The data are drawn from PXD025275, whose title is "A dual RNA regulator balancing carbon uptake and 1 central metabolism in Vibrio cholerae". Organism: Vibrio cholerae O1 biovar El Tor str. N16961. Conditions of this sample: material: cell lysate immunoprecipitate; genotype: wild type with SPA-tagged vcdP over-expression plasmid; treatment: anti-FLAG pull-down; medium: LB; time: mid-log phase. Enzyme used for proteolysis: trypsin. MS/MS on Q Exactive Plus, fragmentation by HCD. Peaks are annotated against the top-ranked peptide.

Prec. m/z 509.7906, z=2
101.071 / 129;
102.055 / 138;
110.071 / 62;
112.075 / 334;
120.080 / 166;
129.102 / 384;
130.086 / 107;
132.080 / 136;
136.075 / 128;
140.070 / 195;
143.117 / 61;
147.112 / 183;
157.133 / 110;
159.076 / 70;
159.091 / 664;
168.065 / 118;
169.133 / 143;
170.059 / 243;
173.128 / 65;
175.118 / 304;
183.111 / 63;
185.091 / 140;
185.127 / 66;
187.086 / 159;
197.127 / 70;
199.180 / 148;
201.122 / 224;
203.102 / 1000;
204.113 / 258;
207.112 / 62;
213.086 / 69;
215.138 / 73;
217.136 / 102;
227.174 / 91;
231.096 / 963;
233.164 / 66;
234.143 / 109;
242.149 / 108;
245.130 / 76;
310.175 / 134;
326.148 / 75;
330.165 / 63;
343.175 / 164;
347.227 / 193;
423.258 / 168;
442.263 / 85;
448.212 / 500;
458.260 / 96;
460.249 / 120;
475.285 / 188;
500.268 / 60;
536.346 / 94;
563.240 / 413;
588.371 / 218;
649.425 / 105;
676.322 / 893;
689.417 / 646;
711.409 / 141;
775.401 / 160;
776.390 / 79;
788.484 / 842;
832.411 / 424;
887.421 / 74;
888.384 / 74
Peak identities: 147.112: y1, 234.143: y2, 347.227: y3, 475.285: y4, 588.371: y5, 689.417: y6, 788.484: y7, 231.096: b2, 330.165: b3, 129.102: y1-H2O, 130.086: y1-NH3, 458.260: y4-NH3, 213.086: b2-H2O, 203.102: a2, 442.263: int VTLQ, 101.071: imm(Q), 102.055: imm(E)
Best candidate: TEVTLQLSK (0.99)
Modified residues: none
Error: -3.9 ppm
Share of listed intensity explained: 40%
Bond coverage: 7 of 8
Protein's organism: Vibrio cholerae